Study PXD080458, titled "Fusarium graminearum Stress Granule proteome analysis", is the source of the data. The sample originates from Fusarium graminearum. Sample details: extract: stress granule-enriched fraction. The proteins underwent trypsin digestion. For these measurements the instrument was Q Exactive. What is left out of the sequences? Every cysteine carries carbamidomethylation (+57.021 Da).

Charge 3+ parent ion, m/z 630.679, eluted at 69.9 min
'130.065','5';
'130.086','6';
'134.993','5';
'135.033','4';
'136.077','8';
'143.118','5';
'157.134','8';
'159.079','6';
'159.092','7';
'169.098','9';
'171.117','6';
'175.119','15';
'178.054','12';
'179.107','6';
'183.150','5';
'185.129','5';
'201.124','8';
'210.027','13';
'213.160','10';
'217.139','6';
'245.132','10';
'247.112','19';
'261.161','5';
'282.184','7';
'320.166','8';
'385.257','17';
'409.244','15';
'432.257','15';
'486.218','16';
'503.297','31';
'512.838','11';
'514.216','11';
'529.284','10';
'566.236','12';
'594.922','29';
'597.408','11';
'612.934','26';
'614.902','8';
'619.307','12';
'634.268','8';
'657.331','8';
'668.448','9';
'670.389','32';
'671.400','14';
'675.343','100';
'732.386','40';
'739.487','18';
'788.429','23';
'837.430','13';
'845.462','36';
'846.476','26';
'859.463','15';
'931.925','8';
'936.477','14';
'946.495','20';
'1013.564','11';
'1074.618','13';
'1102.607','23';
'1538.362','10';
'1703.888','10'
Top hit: FREWLIVSALGDALSGR - 99%
PTMs: none | Intensity explained: 47% | Bond coverage: 10 of 16 | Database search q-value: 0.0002 | From protein: Uncharacterized protein (FUG_LOCUS323951, A0A2H3G3C3) | Protein's organism: Gibberella zeae
Peak assignments:
175.119,y1+ +R
432.257,y4+ +LSG
503.297,y5+ +A
675.343,y7+ +GD
788.429,y8+ +L
859.463,y9+ +A
946.495,y10+ +S
619.307,b4+
732.386,b5+ +L
845.462,b6+ +I
1102.607,b9+ +VSA
657.331,y7-H2O+
1013.564,b8-H2O+
1074.618,a9+
157.134,internal AL-CO
159.079,internal SA
185.129,internal AL
201.124,internal LS
213.160,internal IV
159.092,immonium W